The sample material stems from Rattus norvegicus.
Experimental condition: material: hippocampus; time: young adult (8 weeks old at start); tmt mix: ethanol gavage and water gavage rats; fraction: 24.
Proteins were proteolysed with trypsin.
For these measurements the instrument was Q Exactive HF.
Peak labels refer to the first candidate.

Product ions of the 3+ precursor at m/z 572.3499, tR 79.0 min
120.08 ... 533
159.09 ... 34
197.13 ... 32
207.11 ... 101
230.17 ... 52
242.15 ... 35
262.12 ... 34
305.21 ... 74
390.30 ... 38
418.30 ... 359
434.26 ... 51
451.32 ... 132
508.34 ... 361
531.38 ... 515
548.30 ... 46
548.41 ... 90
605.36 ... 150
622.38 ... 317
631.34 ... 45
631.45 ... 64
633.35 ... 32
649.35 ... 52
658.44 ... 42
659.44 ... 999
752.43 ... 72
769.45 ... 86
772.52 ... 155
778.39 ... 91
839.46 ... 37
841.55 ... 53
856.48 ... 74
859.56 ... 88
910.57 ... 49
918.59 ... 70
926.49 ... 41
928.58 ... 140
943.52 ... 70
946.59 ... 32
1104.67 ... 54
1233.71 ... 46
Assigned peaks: b3 at 659.44; Imm-F at 120.08; b2 at 531.38; y2 at 508.34; b1 at 418.30; y3 at 622.38; b4 at 772.52; y3-NH3 at 605.36; b6-H2O at 928.58; y1 at 451.32; b5 at 859.56; y4 at 769.45; y5 at 856.48; intact tag at 305.21; y4-NH3 at 752.43; a6 at 918.59; y6 at 943.52; a3 at 631.45; b5-H2O at 841.55; y6-NH3 at 926.49; a1 at 390.30; y5-NH3 at 839.46; LQ internal at 242.15; FN internal at 262.12; b6 at 946.59
Peptide: (tmtpro)-LLQISSFNGK(tmtpro)
Chance of being right: 99%
Modified residues: a TMTpro tag on the N-terminus and a TMTpro tag on K10; Chemical formula: C66[13C]14H133N15[15N]4O21; Monoisotopic mass: 1714.0275 Da; Explained intensity: 85%; Order taken from the database: none